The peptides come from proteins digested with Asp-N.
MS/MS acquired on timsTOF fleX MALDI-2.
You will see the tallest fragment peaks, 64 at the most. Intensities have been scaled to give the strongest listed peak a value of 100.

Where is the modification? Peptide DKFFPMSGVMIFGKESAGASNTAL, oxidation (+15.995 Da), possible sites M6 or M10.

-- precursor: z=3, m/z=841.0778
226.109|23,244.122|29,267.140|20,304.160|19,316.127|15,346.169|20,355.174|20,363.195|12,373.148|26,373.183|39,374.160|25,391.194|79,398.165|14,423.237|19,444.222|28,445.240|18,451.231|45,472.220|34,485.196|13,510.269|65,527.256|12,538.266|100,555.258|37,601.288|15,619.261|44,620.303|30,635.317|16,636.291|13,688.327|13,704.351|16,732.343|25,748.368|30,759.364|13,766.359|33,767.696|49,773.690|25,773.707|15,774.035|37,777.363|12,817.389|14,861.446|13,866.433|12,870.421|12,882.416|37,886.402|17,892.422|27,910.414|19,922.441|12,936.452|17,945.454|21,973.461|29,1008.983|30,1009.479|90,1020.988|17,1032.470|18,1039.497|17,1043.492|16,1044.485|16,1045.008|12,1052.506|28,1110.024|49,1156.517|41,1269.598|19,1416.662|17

M10 accounts for b6 at 766.359, b8 at 910.414 and b9 at 1009.479, which M6 cannot do. DKFFPMSGVM[Oxidation]IFGKESAGASNTAL, modified at M10.

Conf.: 99%
Peak identities: 704.351: y8 | 391.194: b3 | 538.266: b4 | 635.317: b5 | 766.359: b6 | 910.414: b8 | 1009.479: b9 | 1156.517: b10 | 1269.598: b11 | 1416.662: b12 | 973.461: b18²⁺ | 1008.983: b19²⁺ | 1052.506: b20²⁺ | 373.183: b3-H2O | 1043.492: b20-H2O²⁺ | 510.269: a4 | 882.416: a8 | 423.237: int. KFF | 472.220: int. PMSGV | 619.261: int. PMSGVM[Oxidation]